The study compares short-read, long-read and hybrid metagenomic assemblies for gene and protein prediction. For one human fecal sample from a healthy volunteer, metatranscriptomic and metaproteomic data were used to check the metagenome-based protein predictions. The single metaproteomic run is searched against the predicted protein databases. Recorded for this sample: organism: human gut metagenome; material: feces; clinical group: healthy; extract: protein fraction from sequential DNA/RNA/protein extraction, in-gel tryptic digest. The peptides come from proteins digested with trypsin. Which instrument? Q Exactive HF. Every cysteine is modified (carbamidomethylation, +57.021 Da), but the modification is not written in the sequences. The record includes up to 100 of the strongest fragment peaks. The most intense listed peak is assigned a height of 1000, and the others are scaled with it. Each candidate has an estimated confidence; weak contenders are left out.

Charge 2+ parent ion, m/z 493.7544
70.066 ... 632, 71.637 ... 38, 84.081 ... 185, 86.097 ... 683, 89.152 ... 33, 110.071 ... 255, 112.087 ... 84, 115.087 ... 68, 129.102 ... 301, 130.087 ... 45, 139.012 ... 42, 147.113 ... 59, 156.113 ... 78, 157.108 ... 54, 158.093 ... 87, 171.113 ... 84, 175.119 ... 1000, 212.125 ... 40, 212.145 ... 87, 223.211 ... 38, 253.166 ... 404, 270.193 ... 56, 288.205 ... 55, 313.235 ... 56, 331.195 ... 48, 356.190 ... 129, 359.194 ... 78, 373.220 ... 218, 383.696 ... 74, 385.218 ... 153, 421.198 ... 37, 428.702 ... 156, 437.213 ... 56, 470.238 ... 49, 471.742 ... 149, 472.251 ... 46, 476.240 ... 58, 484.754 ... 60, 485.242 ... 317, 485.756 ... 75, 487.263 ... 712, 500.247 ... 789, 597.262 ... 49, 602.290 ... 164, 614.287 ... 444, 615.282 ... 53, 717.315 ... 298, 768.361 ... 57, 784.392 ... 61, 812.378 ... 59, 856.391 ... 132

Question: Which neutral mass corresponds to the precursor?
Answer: Take the m/z, subtract 1.00728, multiply what remains by 2, and you get 985.494 Da.

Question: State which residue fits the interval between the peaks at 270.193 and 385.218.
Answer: The residue mass of aspartate (D) is 115.027, which matches the gap of 115.025.

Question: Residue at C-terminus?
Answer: The residue is arginine (R).

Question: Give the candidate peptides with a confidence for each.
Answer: IRDDNPTR
Confidence in the match: very strong, 99%

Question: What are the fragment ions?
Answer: y1 +R at 175.119, y3 +PT at 373.220, y4 +N at 487.263, y5 +D at 602.290, y6 +D at 717.315, y7^2 +R at 437.213, b2 +IR at 270.193, b3 +D at 385.218, b4 +D at 500.247, b5 +N at 614.287, y1-H2O at 157.108, y1-NH3 at 158.093, y3-NH3 at 356.190, y4-NH3 at 470.238, y7-NH3 at 856.391, y7-NH3^2 at 428.702, b2-NH3 at 253.166, b5-NH3 at 597.262, a4 at 472.251, prec-H2O^2 at 484.754, prec-NH3^2 at 485.242, imm(P) at 70.066, imm(L/I) at 86.097, imm(R-NH3) at 112.087

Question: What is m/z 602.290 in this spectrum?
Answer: The annotation at m/z 602.290 is y5, which stands for the last 5 residues (DNPTR), charge 1+.